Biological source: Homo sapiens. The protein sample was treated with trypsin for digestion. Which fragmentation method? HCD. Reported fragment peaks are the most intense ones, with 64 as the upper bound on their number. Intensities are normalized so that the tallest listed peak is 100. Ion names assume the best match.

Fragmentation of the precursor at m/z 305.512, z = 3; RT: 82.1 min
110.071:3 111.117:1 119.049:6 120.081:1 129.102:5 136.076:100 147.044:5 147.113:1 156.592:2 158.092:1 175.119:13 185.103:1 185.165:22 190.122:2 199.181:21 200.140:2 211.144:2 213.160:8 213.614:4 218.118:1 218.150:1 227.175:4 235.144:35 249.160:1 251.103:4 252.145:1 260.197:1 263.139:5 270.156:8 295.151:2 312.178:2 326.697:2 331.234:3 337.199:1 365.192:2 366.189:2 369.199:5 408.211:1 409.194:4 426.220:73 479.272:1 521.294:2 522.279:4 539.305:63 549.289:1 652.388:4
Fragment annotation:
| m/z | ion |
|---|---|
| 136.076 | Y immonium |
| 426.220 | y(4) |
| 539.305 | y(5) |
| 235.144 | a(2) |
| 185.165 | int. VI-CO |
| 199.181 | int. IL-CO |
| 175.119 | y(1) |
| 270.156 | y(5) 2+ |
| 213.160 | int. VI |
| 263.139 | b(2) |
| 369.199 | y(3) |
| 652.388 | y(6) |
| 227.175 | int. IL |
| 409.194 | y(4)-NH3 |
| 213.614 | y(4) 2+ |
| 522.279 | y(5)-NH3 |
| 110.071 | H immonium |
| 312.178 | y(2) |
| 326.697 | y(6) 2+ |
| 156.592 | y(2) 2+ |
| 295.151 | y(2)-NH3 |
| 365.192 | int. LGGH |
| 185.103 | y(3) 2+ |
| 158.092 | y(1)-NH3 |
| 408.211 | y(4)-H2O |
Best hit: YVILGGHR, probability 0.99
Molecular formula: C42H67N13O10
Monoisotopic mass: 913.5134 Da
Matched intensity: 89%
Backbone bonds with an ion: 6 of 7